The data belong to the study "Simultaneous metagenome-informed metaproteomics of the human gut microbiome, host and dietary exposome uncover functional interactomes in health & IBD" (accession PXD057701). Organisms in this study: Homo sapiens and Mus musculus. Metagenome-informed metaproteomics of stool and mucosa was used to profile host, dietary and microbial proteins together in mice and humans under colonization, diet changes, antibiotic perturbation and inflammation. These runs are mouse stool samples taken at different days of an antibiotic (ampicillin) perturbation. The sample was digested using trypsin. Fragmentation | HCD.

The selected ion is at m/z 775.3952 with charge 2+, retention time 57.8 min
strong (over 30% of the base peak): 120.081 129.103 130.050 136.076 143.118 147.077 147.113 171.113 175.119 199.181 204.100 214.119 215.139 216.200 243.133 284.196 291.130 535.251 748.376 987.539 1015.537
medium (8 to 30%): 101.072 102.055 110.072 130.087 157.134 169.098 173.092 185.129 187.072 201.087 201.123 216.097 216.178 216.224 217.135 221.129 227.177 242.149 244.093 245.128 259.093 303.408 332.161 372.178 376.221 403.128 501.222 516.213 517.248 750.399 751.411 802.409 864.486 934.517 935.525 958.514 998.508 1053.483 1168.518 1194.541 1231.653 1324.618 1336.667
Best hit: VNTNYRPGLPFSGQ [0.99]
PTMs: none | Chemical formula: C69H104N20O21 | Calculated monoisotopic mass: 1548.7685 Da | Precursor mass error: +4.7 ppm | Intensity explained: 40% | Bond coverage: 7 of 13 | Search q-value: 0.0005 | Protein: Pregnancy zone protein (Pzp, Q61838) | Location: 354-367 | Species: Mus musculus | Precursor neutral mass: 1548.776 Da | Stretches of unproven order: V1-N2, T3-Y5, P7-L9, P10-F11
Peaks accounted for: y5+ = 535.251; y1+ = 147.077; b9+ = 1015.537; immonium Y = 136.076; immonium F = 120.081; y2+ = 204.100; a9+ = 987.539; y1-NH3+ = 130.050; y3+ = 291.130; b2+ = 214.119; b6+ = 748.376; y9+ = 958.514; y2-NH3+ = 187.072; y8+ = 802.409; int PFS = 332.161; b9-NH3+ = 998.508; immonium Q = 101.072; y12+ = 1336.667